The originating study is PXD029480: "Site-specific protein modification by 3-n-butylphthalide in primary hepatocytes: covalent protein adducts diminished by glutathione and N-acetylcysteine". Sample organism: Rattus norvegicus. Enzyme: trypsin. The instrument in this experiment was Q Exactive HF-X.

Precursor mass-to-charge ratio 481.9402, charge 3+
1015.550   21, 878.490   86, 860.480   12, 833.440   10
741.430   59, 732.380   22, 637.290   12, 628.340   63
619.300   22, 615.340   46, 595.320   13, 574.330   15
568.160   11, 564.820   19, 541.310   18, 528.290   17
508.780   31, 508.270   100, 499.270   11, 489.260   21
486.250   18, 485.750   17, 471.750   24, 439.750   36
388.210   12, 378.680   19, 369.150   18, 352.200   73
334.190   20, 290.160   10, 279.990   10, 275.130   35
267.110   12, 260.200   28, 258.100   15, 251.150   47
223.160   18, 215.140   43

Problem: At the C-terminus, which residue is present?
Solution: Lysine, symbol K.

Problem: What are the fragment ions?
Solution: 260.20: y2 +LK; 541.31: y5 +SGH; 628.34: y6 +S; 741.43: y7 +L; 878.49: y8 +H; 439.75: y8 2+; 1015.55: y9 +H; 508.27: y9 2+; 564.82: y10 2+ +L; 615.34: y11 2+ +T; 215.14: b2 +TL; 352.20: b6 2+; 860.48: y8-H2O; 499.27: y9-H2O 2+; 251.15: LH internal; 388.21: LHH internal; 489.26: TLHH internal

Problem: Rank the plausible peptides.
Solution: {"TLTLHHLSSGHLK": "99%"}

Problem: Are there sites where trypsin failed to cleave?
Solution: Missed sites: 0.

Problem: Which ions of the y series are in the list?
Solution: y2, y5, y6, y7, y8, y9, y10 and y11.

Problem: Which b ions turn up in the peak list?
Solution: b2 and b6.